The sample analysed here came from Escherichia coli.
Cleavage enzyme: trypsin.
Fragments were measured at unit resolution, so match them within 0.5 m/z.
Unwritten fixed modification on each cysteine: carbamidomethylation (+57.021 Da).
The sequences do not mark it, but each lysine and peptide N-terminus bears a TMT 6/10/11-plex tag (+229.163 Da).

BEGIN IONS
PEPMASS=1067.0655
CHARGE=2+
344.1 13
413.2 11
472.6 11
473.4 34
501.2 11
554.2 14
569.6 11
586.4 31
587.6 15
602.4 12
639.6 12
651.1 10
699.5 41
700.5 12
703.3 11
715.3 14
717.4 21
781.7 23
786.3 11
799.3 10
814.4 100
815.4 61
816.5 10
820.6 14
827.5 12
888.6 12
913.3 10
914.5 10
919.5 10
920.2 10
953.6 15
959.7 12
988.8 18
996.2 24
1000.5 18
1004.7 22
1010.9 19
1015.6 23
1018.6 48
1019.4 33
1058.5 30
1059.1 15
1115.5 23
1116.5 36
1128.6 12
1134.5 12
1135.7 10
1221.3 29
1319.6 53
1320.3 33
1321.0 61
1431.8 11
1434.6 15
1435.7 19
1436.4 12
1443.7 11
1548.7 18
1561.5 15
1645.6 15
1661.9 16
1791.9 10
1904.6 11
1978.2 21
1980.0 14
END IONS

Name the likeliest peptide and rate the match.
1. NELLDVSDVSETINSIR | almost certain

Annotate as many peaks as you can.
602.4 = y(5); 703.3 = y(6); 919.5 = y(8); 1018.6 = y(9); 1319.6 = y(12); 1434.6 = y(13); 344.1 = b(1); 473.4 = b(2); 586.4 = b(3); 699.5 = b(4); 814.4 = b(5); 913.3 = b(6); 1000.5 = b(7); 1115.5 = b(8); 1116.5 = y(10)-NH3; 786.3 = a(5); 587.6 = b(3)+i; 700.5 = b(4)+i; 815.4 = b(5)+i; 1019.4 = y(9)+i

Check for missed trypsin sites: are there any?
The peptide contains none.

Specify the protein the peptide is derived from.
Protein translocase subunit SecA (secA, Q8X996), residues 664 to 680.

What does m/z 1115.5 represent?
Peak at m/z 1115.5, assigned b(8): the first 8 residues (NELLDVSD), charge 1+.

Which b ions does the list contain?
b1, b2, b3, b4, b5, b6, b7 and b8.